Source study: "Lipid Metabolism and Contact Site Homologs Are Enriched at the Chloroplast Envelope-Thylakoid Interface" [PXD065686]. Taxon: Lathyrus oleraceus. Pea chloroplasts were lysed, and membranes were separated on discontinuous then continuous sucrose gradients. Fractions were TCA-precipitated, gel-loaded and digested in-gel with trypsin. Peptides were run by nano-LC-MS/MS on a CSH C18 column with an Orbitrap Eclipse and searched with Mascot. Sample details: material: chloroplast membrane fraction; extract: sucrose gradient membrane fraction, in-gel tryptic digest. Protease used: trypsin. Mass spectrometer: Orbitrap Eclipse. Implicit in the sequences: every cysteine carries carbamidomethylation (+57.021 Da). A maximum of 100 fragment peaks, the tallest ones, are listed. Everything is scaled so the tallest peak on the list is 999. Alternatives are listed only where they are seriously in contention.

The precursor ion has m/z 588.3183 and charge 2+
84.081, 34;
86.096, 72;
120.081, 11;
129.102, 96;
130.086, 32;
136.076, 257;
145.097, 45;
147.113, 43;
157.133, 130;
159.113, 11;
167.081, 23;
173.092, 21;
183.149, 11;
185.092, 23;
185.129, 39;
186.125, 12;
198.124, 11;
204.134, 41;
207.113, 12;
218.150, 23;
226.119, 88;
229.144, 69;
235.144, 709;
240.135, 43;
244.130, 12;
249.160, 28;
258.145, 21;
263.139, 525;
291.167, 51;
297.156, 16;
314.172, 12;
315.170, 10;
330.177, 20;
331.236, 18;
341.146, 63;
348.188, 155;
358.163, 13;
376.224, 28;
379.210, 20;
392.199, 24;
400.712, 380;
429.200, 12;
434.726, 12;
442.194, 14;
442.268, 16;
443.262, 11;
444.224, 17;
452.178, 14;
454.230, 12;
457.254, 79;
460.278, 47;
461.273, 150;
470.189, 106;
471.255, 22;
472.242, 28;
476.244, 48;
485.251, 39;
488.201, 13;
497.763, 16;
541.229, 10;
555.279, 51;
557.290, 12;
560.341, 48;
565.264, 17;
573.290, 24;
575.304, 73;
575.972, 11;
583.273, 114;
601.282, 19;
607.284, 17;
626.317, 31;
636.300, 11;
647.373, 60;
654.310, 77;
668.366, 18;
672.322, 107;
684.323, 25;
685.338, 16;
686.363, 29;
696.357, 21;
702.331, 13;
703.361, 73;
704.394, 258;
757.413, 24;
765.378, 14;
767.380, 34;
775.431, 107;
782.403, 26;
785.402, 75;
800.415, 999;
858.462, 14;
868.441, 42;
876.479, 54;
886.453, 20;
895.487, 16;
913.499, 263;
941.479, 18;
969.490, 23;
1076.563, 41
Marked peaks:
mz,ion
147.113,y_1
218.150,y_2
331.236,y_3
460.278,y_4
575.304,y_5
703.361,y_6
800.415,y_7
400.712,y_7++
913.499,y_8
457.254,y_8++
1076.563,y_9
263.139,b_2
376.224,b_3
129.102,y_1-H2O
130.086,y_1-NH3
442.268,y_4-H2O
557.290,y_5-H2O
782.403,y_7-H2O
392.199,y_7-NH3++
895.487,y_8-H2O
235.144,a_2
157.133,int(LA-CO)
185.129,int(LA)
198.124,int(PQ-CO)
226.119,int(PQ)
314.172,int(ELA)
341.146,int(PQD)
358.163,int(DEL)
429.200,int(DELA)
454.230,int(LPQD)
470.189,int(PQDE)
583.273,int(PQDEL)
654.310,int(PQDELA)
84.081,Imm-K-NH3
86.096,Imm-L/I
136.076,Imm-Y
Peptide: VYLPQDELAK
Match probability: 99%
Precursor mass error: -1.1 ppm
Share of listed intensity explained: 67%
Cleavages seen: 9 of 9
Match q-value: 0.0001
Taxon: Pisum sativum
Precursor neutral mass: 1174.622 Da